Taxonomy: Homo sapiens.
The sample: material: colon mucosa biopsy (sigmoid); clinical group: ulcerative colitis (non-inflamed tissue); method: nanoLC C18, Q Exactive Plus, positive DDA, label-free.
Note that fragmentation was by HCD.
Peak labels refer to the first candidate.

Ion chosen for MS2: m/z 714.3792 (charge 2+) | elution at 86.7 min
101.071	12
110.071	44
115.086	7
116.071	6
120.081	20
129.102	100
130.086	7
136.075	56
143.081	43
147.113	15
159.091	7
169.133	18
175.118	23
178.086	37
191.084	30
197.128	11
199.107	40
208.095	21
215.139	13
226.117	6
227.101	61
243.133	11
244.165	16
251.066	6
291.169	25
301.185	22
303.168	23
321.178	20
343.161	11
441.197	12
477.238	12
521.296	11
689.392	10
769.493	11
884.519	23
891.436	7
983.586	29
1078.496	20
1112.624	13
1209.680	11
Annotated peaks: y1 +K 147.113, y2 +P 244.165, y3 +G 301.185, y7 769.493, y8 +D 884.519, y9 +V 983.586, y10 +E 1112.624, y11 +P 1209.680, y1-H2O 129.102, y1-NH3 130.086, a2 191.084, int(DLN) 343.161, int(PEVD) 441.197
Best match: SMPEVDLNLKGPK
Probability correct: 0.99
Elemental formula: C62H106N16O20S; Monoisotopic mass: 1426.7490 Da; Precursor mass error: -3.6 ppm; Bonds covered: 8 of 12; Protein's organism: Homo sapiens; Observed mass: 1426.744 Da; Order taken from the database: S1-M2, L7-K10